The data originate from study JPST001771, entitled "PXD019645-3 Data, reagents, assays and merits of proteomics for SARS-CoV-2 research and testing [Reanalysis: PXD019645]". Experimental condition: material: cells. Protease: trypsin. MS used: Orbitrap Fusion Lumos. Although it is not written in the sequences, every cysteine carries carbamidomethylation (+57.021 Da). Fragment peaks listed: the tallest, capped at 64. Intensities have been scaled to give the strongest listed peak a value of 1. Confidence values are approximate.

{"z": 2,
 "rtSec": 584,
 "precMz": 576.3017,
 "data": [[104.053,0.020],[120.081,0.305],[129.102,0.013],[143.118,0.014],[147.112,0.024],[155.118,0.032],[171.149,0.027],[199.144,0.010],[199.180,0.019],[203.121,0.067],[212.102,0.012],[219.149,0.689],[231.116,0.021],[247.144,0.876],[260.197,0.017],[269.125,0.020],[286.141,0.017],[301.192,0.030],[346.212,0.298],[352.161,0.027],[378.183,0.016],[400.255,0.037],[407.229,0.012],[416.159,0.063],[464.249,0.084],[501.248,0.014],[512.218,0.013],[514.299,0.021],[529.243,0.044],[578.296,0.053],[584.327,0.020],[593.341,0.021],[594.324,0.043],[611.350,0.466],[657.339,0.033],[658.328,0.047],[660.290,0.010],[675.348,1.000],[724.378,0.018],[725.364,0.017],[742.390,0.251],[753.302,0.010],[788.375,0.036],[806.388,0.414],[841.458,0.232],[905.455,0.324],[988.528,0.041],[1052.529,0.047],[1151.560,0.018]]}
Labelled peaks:
147.112,y1 +K
260.197,y2 +L
407.229,y3 +M(+15.99)
464.249,y4 +G
578.296,y5 +N
675.348,y6 +P
806.388,y7 +M
905.455,y8 +V
1052.529,y9 +F
247.144,b2 +VF
346.212,b3 +V
129.102,y1-H2O
400.255,y4-CH4SO
514.299,y5-CH4SO
611.350,y6-CH4SO
658.328,y6-NH3
742.390,y7-CH4SO
841.458,y8-CH4SO
988.528,y9-CH4SO
219.149,a2
203.121,internal-VM-CO
212.102,internal-PN
231.116,internal-VM
269.125,internal-PNG
378.183,internal-FVM
416.159,internal-PNGM(+15.99)
529.243,internal-PNGM(+15.99)L
104.053,immonium M
120.081,immonium F
Top hit: VFVMPNGM(+15.99)LK
Conf.: high, 99%
Not ruled out: none
Modified residues: oxidation on M8
Theoretical neutral mass: 1150.5879 Da
Mass error: +0.8 ppm
Explained intensity: 93%
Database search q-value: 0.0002
Residues the ladder does not order: none